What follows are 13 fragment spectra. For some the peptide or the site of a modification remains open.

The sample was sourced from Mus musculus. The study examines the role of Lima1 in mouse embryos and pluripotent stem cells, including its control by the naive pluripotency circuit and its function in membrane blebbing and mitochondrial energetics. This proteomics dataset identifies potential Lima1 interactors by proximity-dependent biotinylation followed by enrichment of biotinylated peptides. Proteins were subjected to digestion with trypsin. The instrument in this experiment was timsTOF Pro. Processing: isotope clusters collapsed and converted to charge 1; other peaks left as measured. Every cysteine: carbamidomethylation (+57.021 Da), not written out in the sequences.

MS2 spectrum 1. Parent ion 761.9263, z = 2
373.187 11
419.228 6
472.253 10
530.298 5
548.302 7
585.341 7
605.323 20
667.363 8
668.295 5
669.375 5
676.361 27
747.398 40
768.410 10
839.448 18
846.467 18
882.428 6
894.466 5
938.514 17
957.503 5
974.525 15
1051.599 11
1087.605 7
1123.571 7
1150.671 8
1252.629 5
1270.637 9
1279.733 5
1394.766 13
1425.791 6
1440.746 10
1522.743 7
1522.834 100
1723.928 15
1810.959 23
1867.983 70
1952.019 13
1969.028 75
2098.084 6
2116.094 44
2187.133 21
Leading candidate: PFQVLVATHAGLNR
Probability correct: 0.99
Intensity explained: 16%; From protein: Bifunctional polynucleotide phosphatase/kinase (Pnkp, Q9JLV6); Position in protein: 245-258
Annotation:
ion	m/z
y5	530.298
y6	667.363
y7	768.410
y8	839.448
y9	938.514
y10	1051.599
y11	1150.671
y13	1425.791
b3	373.187
b4	472.253
b5	585.341

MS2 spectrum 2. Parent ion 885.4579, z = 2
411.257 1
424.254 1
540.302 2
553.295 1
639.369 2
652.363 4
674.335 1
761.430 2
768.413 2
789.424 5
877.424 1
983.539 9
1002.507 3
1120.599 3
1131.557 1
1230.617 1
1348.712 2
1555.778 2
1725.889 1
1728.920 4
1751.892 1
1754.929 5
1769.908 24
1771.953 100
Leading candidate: TIT[Dehydrated]LEVEPSDTIENVK
Probability correct: 0.20
Runners-up: TITLE[Dehydrated]VEPSDTIENVK (confidence 0.10); T[Dehydrated]ITLEVEPSDTIENVK (confidence 0.05)
These differ only in where the modification sits.
Annotation, assuming the first:
ion	m/z
y9	1002.507
y10	1131.557
y11	1230.617
y14	1555.778
b4	411.257
b5	540.302
b6	639.369
b7	768.413
prec	1769.908

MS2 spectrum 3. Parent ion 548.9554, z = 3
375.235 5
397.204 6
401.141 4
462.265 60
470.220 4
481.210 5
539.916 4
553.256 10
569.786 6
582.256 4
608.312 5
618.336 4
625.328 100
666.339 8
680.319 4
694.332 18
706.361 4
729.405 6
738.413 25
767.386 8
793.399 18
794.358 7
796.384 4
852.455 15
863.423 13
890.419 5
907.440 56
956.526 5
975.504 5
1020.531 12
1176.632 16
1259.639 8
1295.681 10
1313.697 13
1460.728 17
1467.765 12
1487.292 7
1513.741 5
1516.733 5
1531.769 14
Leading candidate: IAM[Oxidation]HPQVNIYSVTR
Probability correct: 0.99
Intensity explained: 79%; From protein: Fascin (Fscn1, Q61553); Position in protein: 136-149
Annotation:
ion	m/z
y3	375.235
y4	462.265
y5	625.328
y6	738.413
y7	852.455
y10	1176.632
y11	1313.697
y12	1460.728
y13	1531.769
b6	694.332
b7	793.399
b7^2+	397.204
b8	907.440
b9	1020.531
y11-H2O	1295.681
y13-CH4SO	1467.765
y13-H2O	1513.741
b7-CH4SO	729.405
b8-NH3	890.419
b9-CH4SO	956.526
a6	666.339

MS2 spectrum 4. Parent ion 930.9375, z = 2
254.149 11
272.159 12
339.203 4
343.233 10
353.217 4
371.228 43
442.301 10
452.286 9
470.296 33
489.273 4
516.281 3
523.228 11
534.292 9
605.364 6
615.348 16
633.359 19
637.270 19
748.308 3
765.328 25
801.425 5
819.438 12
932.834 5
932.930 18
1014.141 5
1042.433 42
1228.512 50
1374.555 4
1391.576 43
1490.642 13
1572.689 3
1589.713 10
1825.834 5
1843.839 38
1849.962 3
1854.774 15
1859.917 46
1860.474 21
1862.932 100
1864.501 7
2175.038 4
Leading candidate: ASIVVYWNYQNSTCR
Probability correct: 0.99
Intensity explained: 59%; From protein: Protease 1 (P15636); Position in protein: 272-286
Annotation:
ion	m/z
y4	523.228
y5	637.270
y6	765.328
y8	1042.433
y9	1228.512
y10	1391.576
y11	1490.642
y12	1589.713
b3	272.159
b4	371.228
b5	470.296
b6	633.359
b7	819.438
y6-NH3	748.308
y10-NH3	1374.555
y12-NH3	1572.689
b3-H2O	254.149
b4-H2O	353.217
b5-H2O	452.286
b6-H2O	615.348
b7-H2O	801.425
a4	343.233
a5	442.301
a6	605.364

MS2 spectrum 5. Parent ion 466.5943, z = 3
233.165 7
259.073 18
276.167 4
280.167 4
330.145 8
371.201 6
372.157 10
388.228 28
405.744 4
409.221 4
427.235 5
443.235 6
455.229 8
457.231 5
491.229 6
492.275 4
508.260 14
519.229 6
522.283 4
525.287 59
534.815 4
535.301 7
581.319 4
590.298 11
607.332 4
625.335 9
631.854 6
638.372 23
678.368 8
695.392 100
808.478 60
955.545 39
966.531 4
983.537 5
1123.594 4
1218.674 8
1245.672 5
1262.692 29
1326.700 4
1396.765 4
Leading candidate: VT[Dehydrated]M[Oxidation]LFLGLHNVR
Probability correct: 0.90
Intensity explained: 68%; From protein: Aspartate--tRNA ligase, cytoplasmic (Dars1, Q922B2); Position in protein: 476-487
Annotation:
ion	m/z
y3	388.228
y4	525.287
y5	638.372
y6	695.392
y7	808.478
y8	955.545
y9^2+	534.815
b3	330.145
b4	443.235
b5	590.298
y3-NH3	371.201
y4-NH3	508.260
y6-NH3	678.368
int T[Dehydrated]M[Oxidation]LF	491.229

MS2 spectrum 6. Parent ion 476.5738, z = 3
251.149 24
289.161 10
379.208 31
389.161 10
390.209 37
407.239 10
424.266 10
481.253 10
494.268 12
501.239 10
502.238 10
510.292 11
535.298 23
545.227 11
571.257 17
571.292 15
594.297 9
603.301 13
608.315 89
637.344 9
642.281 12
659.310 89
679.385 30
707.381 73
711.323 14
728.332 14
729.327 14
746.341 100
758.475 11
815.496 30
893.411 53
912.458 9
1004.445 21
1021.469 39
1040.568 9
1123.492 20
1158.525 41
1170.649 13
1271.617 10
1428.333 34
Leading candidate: GVLHQFSGT[Dehydrated]ETNR
Probability correct: 0.50
Runners-up: GVLHQFSGTE[Dehydrated]TNR (confidence 0.40)
These differ only in where the modification sits.
From protein: Adenylate kinase 4, mitochondrial (Ak4, Q9WUR9); Position in protein: 189-201
Annotation, assuming the first:
ion	m/z
y2	289.161
y3	390.209
y6	659.310
y7	746.341
y8	893.411
y9	1021.469
y10	1158.525
y11	1271.617
b4	407.239
b5	535.298
y4-H2O	501.239
y6-NH3	642.281
y7-H2O	728.332
y9-NH3	1004.445
y9-H2O^2+	502.238
y10-NH3^2+	571.257
int LH	251.149
int LHQ	379.208

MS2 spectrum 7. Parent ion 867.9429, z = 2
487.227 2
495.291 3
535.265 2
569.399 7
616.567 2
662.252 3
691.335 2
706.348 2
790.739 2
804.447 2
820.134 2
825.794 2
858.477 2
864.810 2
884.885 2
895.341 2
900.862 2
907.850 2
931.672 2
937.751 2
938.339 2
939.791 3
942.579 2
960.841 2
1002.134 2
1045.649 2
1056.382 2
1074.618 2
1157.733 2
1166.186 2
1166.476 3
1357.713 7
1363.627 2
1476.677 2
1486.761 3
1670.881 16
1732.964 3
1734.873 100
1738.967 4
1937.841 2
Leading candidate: TFEHM[Oxidation]FEEVPIVIK
Probability correct: 0.70
Annotation:
ion	m/z
y5	569.399
y11	1357.713
y12	1486.761
b5	662.252
b9	1166.476
prec	1734.873

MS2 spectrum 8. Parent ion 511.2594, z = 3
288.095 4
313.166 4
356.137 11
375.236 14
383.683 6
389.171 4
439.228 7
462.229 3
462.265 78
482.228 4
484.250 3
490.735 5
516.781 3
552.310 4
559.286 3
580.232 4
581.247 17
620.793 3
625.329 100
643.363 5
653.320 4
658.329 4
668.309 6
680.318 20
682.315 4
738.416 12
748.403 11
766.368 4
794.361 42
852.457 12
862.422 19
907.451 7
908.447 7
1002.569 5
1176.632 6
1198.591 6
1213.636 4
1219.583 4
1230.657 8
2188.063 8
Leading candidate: AM[Oxidation]HPQVNIYSVTR
Probability correct: 0.99
Intensity explained: 73%; From protein: Fascin (Fscn1, Q61553); Position in protein: 137-149
Annotation:
ion	m/z
y3	375.236
y4	462.265
y5	625.329
y5^2+	313.166
y6	738.416
y7	852.457
y10	1176.632
b3	356.137
b5	581.247
b6	680.318
b7	794.361
b8	907.451
b7-NH3^2+	389.171
a7	766.368
int PQVN	439.228
int PQVNI	552.310
b8 isotope	908.447

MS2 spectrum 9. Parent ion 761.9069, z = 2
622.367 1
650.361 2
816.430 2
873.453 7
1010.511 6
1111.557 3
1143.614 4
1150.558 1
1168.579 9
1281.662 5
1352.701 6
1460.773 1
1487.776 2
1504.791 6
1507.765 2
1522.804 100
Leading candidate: GLAIGTHGSNIQQAR
Probability correct: 0.99
Intensity explained: 91%; From protein: RNA-binding protein FXR1 (Fxr1, Q61584); Position in protein: 231-245
Annotation:
ion	m/z
y7	816.430
y8	873.453
y9	1010.511
y10	1111.557
y11	1168.579
y12	1281.662
y13	1352.701
b7	650.361
y11-H2O	1150.558
a7	622.367
prec	1522.804

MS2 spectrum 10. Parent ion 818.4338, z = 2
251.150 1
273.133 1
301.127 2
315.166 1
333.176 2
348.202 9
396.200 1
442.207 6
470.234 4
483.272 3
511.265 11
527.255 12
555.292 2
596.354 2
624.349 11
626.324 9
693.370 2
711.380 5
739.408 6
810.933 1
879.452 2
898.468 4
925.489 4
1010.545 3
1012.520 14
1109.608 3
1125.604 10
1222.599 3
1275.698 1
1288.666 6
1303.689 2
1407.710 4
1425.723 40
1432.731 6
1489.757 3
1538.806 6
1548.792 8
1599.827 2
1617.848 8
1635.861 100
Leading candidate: PLHYISWLVGHEGK
Probability correct: 0.99
Intensity explained: 89%; From protein: Nardilysin (Nrdc, Q8BHG1); Position in protein: 468-481
Annotation:
ion	m/z
y3	333.176
y4	470.234
y5	527.255
y6	626.324
y7	739.408
y8	925.489
y9	1012.520
y10	1125.604
y11	1288.666
y12	1425.723
y13	1538.806
b3	348.202
b4	511.265
b5	624.349
b6	711.380
b8	1010.545
b9	1109.608
b11	1303.689
b12	1432.731
b13	1489.757
y3-H2O	315.166
y12-H2O	1407.710
b6-H2O	693.370
b7-H2O	879.452
a4	483.272
a5	596.354
a11	1275.698
prec	1635.861
int LH	251.150
int HY-CO	273.133
int HY	301.127

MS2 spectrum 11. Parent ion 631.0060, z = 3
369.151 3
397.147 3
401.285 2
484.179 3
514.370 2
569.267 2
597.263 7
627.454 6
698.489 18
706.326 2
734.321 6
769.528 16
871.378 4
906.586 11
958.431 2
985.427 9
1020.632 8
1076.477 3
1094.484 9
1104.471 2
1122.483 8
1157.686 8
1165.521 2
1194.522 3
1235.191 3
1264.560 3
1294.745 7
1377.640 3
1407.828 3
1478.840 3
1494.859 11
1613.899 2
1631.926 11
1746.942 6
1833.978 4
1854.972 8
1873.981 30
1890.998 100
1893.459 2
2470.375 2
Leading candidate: GSDHSLHHNHAALILIR
Probability correct: 0.99
Intensity explained: 83%; From protein: FAST kinase domain-containing protein 4 (Tbrg4, Q91YM4); Position in protein: 88-104
Annotation:
ion	m/z
y3	401.285
y4	514.370
y5	627.454
y6	698.489
y7	769.528
y8	906.586
y9	1020.632
y10	1157.686
y11	1294.745
y12	1407.828
y13	1494.859
y14	1631.926
y15	1746.942
y16	1833.978
b4	397.147
b5	484.179
b6	597.263
b7	734.321
b8	871.378
b9	985.427
b10	1122.483
b12	1264.560
b13	1377.640
y14-H2O	1613.899
b10-H2O	1104.471
a4	369.151
a6	569.267
a7	706.326
a10	1094.484
prec	1890.998

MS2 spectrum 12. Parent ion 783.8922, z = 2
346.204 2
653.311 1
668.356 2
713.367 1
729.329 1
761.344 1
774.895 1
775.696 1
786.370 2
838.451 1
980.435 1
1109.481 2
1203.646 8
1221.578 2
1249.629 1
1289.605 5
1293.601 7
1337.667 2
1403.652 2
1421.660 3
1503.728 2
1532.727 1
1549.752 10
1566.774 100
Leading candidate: TQTFNHHNQLAQK
Probability correct: 0.85
Intensity explained: 71%; From protein: Nuclear migration protein nudC (Nudc, O35685); Position in protein: 56-68
Annotation:
ion	m/z
y3	346.204
y7	838.451
y11	1337.667
b6	729.329
b8	980.435
b10	1221.578
b12-NH3	1403.652
prec-H2O^2+	774.895
prec	1566.774

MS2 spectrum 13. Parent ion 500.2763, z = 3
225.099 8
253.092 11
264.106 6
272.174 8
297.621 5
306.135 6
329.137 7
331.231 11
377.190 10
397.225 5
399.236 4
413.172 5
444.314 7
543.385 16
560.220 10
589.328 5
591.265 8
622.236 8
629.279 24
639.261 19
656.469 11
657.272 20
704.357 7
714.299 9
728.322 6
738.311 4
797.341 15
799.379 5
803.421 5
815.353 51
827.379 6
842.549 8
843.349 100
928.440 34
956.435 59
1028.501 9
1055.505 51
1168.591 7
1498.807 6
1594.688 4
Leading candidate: DHSHT[Dehydrated]PWIVIIAK
Probability correct: 0.50
Runners-up: DHS[Dehydrated]HTPWIVIIAK (confidence 0.35)
These differ only in where the modification sits.
From protein: NEDD8-activating enzyme E1 regulatory subunit (Nae1, Q8VBW6); Position in protein: 208-220
Annotation, assuming the first:
ion	m/z
y3	331.231
y4	444.314
y5	543.385
y6	656.469
y7	842.549
b2	253.092
b5	560.220
b6	657.272
b6^2+	329.137
b7	843.349
b8	956.435
b9	1055.505
b10	1168.591
b6-H2O	639.261
b7-H2O^2+	413.172
a2	225.099
a6	629.279
a7	815.353
a8	928.440
prec	1498.807
int PWI	397.225
int WIV	399.236